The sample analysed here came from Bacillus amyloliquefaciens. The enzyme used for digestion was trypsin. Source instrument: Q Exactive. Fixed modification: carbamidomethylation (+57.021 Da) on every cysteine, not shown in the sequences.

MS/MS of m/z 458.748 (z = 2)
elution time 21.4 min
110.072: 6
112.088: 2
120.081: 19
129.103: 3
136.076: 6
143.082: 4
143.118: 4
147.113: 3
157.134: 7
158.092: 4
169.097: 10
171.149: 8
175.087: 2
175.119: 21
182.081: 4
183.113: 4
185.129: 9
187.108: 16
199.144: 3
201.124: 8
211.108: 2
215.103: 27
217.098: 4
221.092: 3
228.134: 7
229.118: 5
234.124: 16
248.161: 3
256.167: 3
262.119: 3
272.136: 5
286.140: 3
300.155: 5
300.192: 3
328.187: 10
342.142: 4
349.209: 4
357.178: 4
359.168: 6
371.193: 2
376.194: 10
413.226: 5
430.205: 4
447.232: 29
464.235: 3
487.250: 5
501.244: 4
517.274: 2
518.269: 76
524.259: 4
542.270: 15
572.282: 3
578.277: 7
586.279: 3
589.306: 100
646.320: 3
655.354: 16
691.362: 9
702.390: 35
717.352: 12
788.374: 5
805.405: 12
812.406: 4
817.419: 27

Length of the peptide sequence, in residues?
Length: 9 residues.

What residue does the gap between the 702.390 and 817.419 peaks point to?
Taking the difference yields 115.029, in agreement with aspartate (D), residue mass 115.027.

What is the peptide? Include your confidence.
VDIAAASNR
Reliability: 99%
Runners-up: none found

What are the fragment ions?
y1 (175.12); y3 (376.19); y4 (447.23); y5 (518.27); y6 (589.31); y7 (702.39); y8 (817.42); b2 (215.10); b3 (328.19); y1-NH3 (158.09); y2-NH3 (272.14); y3-NH3 (359.17); y4-NH3 (430.21); y5-NH3 (501.24); y6-NH3 (572.28); a2 (187.11); a3 (300.19); AA internal (143.08); IA-CO internal (157.13); IA internal (185.13); DI-CO internal (201.12); DI internal (229.12); IAA internal (256.17); DIA internal (300.16); DIAA internal (371.19); imm R-NH3 (112.09)

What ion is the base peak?
The ion y6 accounts for m/z 589.306: the last 6 residues (AAASNR), charge 1+.